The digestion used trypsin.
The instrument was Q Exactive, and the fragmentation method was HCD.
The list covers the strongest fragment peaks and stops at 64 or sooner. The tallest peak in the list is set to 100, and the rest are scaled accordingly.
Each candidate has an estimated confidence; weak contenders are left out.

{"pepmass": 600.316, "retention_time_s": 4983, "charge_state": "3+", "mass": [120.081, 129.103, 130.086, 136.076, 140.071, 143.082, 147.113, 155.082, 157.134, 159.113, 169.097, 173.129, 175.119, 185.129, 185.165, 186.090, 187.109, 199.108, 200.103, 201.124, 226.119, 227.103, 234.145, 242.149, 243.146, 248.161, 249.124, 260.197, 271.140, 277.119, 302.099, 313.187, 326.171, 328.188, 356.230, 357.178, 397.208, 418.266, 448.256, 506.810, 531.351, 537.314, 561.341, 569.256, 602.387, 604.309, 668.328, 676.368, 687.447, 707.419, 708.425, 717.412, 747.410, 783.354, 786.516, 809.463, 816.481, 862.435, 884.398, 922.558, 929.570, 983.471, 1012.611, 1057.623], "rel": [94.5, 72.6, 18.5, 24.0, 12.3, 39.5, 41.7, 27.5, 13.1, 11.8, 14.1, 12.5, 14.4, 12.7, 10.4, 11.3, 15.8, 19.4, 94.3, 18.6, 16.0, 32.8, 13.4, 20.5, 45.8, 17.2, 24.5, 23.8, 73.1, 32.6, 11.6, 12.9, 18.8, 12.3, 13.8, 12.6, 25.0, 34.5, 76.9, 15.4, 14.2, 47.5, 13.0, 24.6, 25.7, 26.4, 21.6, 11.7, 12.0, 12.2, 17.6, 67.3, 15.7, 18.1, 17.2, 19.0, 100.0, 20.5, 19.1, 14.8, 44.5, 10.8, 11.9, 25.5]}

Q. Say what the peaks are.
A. 147.113 = y1 +K; 234.145 = y2 +S; 397.208 = y3 +Y; 199.108 = y3++; 569.256 = y5 +GD; 668.328 = y6 +V; 783.354 = y7 +D; 884.398 = y8 +T; 983.471 = y9 +V; 604.309 = b5; 129.103 = y1-H2O; 130.086 = y1-NH3; 328.188 = int(DVI); 120.081 = F immonium; 136.076 = Y immonium

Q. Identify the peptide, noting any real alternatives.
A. NFKDVIVVTDVGDYSK
Reliability: probable, 90%

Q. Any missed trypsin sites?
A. Total missed: 1 (after K3).

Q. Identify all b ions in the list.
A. b5.

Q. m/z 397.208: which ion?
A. m/z 397.208 corresponds to y3, i.e. the last 3 residues (YSK), charge 1+.